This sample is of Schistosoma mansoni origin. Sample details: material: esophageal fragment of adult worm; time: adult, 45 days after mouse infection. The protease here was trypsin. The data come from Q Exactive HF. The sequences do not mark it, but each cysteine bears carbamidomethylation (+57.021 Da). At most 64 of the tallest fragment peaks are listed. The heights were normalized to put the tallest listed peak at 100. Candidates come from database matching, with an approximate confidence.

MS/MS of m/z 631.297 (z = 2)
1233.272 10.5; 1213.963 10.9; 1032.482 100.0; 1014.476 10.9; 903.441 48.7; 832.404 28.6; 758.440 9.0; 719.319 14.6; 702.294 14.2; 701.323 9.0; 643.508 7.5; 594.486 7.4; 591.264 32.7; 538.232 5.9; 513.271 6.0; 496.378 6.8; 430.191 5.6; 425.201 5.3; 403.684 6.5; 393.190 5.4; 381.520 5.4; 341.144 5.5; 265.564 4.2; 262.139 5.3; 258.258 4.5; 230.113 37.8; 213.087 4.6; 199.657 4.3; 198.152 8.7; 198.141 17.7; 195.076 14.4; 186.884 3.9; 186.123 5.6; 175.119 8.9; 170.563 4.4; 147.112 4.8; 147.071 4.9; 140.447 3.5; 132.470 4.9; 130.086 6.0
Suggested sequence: TQEALQAEEDK
Conf.: 99%
Elemental formula: C51H84N14O23
Explained intensity: 63%
Cleavages seen: 7 of 10
Ions assigned: 130.09 is y1-NH3; 147.11 is y1; 213.09 is b2-NH3; 230.11 is b2; 262.14 is y2; 341.14 is b3-H2O; 430.19 is b4; 591.26 is y5; 702.29 is y6-NH3; 719.32 is y6; 832.40 is y7; 903.44 is y8; 1014.48 is y9-H2O; 1032.48 is y9